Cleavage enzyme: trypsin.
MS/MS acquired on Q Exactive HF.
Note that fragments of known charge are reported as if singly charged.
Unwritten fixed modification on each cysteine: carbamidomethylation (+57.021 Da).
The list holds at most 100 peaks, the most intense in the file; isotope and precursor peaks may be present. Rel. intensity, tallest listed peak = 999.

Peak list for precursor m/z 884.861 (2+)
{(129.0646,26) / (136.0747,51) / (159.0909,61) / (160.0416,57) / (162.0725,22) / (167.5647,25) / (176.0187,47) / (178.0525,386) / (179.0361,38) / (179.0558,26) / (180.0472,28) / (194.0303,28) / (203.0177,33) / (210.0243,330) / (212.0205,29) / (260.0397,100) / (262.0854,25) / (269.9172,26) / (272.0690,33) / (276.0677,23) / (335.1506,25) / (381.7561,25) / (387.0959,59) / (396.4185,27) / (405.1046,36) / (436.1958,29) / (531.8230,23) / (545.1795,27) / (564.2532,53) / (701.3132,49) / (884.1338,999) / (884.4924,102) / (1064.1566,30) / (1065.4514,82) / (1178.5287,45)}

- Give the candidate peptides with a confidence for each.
  ECDWLNSYHQTCR
Posterior probability: 99%
Lower-ranked matches: none found

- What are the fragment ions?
  1065.4514 y8, 159.0909 Imm-W, 387.0959 b3-18, 564.2532 y4, 136.0747 Imm-Y, 701.3132 y5, 1178.5287 y9, 405.1046 b3, 272.0690 b2-18, 436.1958 y3, 335.1506 y2, 262.0854 a2

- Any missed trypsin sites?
  The peptide contains none.

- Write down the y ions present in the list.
  y2, y3, y4, y5, y8 and y9.